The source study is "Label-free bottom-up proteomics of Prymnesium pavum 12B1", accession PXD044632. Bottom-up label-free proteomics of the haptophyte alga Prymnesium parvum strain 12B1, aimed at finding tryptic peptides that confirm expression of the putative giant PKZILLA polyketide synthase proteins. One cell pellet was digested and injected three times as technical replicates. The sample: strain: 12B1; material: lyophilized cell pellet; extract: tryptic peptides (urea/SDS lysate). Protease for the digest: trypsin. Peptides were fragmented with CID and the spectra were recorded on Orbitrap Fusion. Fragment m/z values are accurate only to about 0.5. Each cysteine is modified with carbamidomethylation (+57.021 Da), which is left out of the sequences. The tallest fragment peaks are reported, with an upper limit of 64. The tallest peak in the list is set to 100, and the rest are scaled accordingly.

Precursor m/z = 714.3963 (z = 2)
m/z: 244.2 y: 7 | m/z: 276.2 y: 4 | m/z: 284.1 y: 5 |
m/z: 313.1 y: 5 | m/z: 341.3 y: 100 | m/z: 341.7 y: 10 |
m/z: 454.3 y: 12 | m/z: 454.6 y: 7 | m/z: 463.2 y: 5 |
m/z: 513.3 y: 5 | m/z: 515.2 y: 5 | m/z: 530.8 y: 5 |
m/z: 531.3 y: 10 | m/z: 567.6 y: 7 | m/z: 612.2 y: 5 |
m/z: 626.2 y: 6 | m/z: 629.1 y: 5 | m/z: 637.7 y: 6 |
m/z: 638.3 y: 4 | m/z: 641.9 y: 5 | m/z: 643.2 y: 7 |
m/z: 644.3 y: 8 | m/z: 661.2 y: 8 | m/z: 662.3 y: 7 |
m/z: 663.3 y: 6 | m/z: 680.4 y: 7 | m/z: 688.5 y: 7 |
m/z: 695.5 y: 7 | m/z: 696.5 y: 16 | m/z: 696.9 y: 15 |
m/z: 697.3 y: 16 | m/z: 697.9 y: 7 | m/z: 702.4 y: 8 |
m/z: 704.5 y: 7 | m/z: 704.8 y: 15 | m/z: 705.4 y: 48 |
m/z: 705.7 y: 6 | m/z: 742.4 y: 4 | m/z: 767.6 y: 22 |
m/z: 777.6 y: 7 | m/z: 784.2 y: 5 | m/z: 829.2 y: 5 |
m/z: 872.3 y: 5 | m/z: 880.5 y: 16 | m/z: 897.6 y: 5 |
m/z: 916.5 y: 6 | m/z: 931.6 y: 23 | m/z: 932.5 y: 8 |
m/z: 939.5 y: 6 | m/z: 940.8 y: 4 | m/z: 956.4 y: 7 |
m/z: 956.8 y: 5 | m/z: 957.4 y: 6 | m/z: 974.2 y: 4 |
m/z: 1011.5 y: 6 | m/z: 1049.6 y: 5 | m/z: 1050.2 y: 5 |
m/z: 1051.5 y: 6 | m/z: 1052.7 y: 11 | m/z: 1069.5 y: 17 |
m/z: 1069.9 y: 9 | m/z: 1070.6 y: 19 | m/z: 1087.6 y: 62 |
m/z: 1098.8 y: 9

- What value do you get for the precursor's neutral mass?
  A neutral mass of 1426.778 Da follows from (m/z − 1.00728) × 2.

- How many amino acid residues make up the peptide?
  14 residues in total.

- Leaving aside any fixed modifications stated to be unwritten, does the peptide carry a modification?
  Negative.

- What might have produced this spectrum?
  #1 GNGTSMISLILPPK: very high

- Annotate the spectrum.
  244.2 is y2; 313.1 is b4-NH3; 341.3 is y3; 454.3 is y4; 531.3 is b6-NH3; 567.6 is y5; 643.2 is b7-H2O; 644.3 is b7-NH3; 661.2 is b7; 680.4 is y6; 705.4 is p-H2O++; 767.6 is y7; 880.5 is y8; 956.4 is b10-H2O; 1011.5 is y9; 1069.5 is b11-H2O; 1070.6 is b11-NH3; 1087.6 is b11; 1098.8 is y10

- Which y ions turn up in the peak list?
  y2, y3, y4, y5, y6, y7, y8, y9 and y10.

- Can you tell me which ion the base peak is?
  The ion at m/z 341.3 is y3, corresponding to the last 3 residues (PPK), charge 1+.

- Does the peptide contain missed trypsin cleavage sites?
  No, none.

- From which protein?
  eRF1/Pelota-like N-terminal domain-containing protein (AB1Y20_017421, A0AB34JM44), residues 31 to 44.